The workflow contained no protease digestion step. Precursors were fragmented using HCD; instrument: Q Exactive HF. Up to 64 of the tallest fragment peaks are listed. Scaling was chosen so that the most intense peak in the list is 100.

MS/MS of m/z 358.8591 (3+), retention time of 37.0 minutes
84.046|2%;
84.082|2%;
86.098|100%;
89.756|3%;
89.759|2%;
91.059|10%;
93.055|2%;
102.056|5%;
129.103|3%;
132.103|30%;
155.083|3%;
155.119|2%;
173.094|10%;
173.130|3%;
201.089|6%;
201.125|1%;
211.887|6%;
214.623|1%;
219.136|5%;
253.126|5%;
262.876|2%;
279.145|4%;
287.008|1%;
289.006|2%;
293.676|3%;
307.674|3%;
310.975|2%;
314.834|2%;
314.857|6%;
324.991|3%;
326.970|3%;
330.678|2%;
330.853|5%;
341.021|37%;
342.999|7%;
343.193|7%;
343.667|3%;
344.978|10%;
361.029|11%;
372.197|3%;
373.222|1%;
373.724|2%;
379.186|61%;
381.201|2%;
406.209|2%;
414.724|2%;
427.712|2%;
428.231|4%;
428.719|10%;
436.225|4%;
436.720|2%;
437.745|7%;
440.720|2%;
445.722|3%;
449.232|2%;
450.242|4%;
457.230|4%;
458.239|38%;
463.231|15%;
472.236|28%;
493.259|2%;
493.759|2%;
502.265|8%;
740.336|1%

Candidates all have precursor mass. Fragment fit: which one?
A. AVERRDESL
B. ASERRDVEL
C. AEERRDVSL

C (AEERRDVSL). Match counts for b and y ions: 5 for A, 3 for B and 9 for C.

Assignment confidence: 99%
Peak identities:
ion	m/z
imm(E-H2O)	84.046
imm(L/I)	86.098
imm(E)	102.056
y1	132.103
a2	173.094
b2	201.089
y2-H2O	201.125
y2	219.136
y6^2	373.222
b6^2	379.186
b7^2	428.719
y7^2	437.745
internal-RDVS	458.239
b8-H2O^2	463.231
b8^2	472.236
y8-H2O^2	493.259
y8-H2O^2 iso1	493.759
y8^2	502.265
b6-NH3	740.336